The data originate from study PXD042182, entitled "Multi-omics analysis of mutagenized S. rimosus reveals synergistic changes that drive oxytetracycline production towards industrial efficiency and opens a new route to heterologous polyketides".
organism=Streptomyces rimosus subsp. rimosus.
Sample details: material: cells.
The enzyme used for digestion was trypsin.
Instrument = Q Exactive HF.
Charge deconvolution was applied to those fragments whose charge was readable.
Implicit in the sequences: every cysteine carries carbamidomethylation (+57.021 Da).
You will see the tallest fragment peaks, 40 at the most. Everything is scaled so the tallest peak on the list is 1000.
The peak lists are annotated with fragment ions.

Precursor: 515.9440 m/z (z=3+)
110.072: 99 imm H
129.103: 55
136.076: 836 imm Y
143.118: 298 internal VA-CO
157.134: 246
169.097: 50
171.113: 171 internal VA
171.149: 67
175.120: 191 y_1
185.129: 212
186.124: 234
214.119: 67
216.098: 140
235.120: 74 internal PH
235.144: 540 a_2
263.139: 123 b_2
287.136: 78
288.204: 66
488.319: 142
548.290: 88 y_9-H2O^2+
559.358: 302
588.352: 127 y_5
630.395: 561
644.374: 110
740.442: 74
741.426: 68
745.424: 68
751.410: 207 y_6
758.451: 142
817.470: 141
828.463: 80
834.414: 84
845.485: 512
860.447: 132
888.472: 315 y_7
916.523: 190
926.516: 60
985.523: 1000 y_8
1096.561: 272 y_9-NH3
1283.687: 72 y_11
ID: YVAVQPHYNLVSR
Reliability: 99%
Modified residues: none
Theoretical neutral mass: 1544.8100 Da
Error: +0.1 ppm
Matched intensity: 53%
Bond coverage: 6 of 12
Protein: General stress protein 69 (yhdN7, A0ABY3Z3K4)
Location: 178-190
Organism: Streptomyces rimosus
Measured neutral mass: 1544.810 Da